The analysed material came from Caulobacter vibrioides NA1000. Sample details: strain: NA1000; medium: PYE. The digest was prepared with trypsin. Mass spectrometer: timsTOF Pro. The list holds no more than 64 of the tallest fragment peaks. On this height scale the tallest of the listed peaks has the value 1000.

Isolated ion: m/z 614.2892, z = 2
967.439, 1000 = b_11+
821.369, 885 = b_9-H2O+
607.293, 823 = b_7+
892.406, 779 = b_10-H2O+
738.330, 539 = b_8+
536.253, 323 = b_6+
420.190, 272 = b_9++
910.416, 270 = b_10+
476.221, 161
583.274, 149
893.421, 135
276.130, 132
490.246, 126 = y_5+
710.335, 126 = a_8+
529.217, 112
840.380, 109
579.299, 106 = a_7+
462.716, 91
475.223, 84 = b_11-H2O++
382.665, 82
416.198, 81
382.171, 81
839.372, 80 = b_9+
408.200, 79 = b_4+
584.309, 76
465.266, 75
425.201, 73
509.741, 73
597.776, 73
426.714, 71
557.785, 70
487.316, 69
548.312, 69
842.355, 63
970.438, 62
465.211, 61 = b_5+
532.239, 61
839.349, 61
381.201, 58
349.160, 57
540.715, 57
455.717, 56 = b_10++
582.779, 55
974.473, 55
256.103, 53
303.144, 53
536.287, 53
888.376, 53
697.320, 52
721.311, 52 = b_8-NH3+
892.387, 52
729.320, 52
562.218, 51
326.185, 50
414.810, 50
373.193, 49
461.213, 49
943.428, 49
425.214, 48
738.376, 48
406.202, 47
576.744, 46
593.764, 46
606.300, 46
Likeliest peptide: HAQAGAAMTAGLE
Probability correct: 99%
Modifications: none | Formula: C50H82N16O18S | Explained intensity: 63% | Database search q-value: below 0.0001 | Protein's organism: Caulobacter vibrioides | Specificity: one end was not made by the enzyme